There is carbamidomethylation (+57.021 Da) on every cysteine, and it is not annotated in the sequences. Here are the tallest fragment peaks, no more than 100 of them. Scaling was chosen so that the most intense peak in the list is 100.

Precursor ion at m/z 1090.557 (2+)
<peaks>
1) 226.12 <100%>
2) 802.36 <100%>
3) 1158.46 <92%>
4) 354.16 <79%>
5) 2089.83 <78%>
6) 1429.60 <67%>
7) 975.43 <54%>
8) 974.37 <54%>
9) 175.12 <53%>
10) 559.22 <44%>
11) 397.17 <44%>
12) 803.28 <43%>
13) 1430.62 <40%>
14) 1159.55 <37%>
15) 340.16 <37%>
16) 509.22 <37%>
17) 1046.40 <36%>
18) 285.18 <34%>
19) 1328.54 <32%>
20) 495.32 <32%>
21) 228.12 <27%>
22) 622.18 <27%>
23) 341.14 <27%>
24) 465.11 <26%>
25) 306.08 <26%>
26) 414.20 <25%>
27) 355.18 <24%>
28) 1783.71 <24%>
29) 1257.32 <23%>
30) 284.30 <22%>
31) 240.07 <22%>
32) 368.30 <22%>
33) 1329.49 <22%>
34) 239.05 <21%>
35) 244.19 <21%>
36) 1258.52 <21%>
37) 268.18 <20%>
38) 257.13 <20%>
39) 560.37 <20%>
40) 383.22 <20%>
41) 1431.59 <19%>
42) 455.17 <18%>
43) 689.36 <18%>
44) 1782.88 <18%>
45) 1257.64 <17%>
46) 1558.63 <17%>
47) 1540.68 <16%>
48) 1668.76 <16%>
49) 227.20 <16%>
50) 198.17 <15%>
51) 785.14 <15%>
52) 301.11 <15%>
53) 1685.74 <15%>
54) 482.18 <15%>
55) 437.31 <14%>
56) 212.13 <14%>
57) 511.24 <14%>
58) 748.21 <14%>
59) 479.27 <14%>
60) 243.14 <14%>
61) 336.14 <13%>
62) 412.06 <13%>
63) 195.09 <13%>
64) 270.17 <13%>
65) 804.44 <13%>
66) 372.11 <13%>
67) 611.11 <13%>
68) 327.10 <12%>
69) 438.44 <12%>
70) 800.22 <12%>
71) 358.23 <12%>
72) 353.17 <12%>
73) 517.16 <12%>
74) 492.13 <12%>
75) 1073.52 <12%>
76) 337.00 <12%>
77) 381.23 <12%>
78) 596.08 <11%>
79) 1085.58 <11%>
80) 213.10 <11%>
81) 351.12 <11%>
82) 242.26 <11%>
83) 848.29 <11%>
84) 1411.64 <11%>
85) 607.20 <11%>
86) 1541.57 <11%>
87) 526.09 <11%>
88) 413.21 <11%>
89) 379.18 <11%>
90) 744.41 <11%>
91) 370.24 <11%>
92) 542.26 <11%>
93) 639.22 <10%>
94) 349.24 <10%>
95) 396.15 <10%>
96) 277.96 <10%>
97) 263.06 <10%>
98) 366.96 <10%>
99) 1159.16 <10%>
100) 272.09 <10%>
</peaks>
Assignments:
- y1, 175.12
- y4, 559.22
- y6, 802.36
- y8, 974.37
- y10, 1158.46
- y11, 1257.64
- y12, 1328.54
- y13, 1429.60
- y15, 1685.74
- y16, 1782.88
- b5, 495.32
- y2-18, 285.18
- y3-17, 414.20
- y4-17, 542.26
- y13-18, 1411.64
- y14-17, 1540.68
- y15-17, 1668.76
- b4-17, 381.23
- a4, 370.24
- y4 isotope, 560.37
- y6 isotope, 803.28
- y12 isotope, 1329.49
- y13 isotope, 1430.62
- y14-17 isotope, 1541.57
- y16 isotope, 1783.71
Hits:
* LGLNPQQTAVLAGDNEQQQR | near certain, 99%
Modifications: none
Calculated mass: 2179.0982 Da
Backbone bonds with an ion: 10 of 19
From protein: Biotin synthase (bioB, Q8X825)
Species: Escherichia coli
Precursor neutral mass: 2179.099 Da
Order not fixed by the main ion series: L1-N4, L11-A12, G13-D14, N15-E16

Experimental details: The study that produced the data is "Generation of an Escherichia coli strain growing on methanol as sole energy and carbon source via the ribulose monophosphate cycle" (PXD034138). The sample analysed here came from Escherichia coli. Sample details: material: cells. The sample was digested using trypsin. Instrument = Orbitrap Fusion Lumos. Expect fragment mass errors of up to 0.5 m/z.